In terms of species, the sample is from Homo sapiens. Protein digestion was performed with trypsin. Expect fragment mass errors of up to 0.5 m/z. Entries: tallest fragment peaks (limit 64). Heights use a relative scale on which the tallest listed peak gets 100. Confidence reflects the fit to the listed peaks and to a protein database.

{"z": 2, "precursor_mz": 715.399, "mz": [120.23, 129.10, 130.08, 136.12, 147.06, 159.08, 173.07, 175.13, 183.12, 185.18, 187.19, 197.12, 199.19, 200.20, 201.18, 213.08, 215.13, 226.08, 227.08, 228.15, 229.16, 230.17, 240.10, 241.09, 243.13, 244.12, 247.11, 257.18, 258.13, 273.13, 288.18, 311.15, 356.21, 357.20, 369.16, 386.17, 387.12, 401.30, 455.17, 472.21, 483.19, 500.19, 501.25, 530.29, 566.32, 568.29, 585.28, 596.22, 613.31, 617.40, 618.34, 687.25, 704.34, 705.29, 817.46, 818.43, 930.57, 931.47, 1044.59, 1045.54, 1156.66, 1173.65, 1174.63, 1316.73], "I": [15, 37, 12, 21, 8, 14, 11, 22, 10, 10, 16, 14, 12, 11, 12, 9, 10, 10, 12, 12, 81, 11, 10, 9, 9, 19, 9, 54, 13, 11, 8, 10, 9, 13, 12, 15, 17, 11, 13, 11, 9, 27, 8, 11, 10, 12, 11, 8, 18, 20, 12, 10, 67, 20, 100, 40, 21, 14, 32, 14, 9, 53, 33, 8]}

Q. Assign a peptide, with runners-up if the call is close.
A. IE[Methyl]ENILSSELLR
Probability: 90%
Other candidates: none

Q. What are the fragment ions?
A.
m/z 175.13: y1
m/z 229.16: a2
m/z 257.18: b2
m/z 288.18: y2
m/z 386.17: b3
m/z 401.30: y3
m/z 472.21: a4
m/z 483.19: b4-NH3
m/z 500.19: b4
m/z 501.25: b4 13C
m/z 530.29: y4
m/z 585.28: a5
m/z 596.22: b5-NH3
m/z 613.31: b5
m/z 617.40: y5
m/z 704.34: y6
m/z 705.29: y6 13C
m/z 817.46: y7
m/z 818.43: y7 13C
m/z 930.57: y8
m/z 931.47: y8 13C
m/z 1044.59: y9
m/z 1045.54: y9 13C
m/z 1156.66: y10-NH3
m/z 1173.65: y10
m/z 1174.63: y10 13C
m/z 1316.73: y11

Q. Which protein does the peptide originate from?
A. Desmoglein-3 (DSG3, P32926), residues 276 to 287.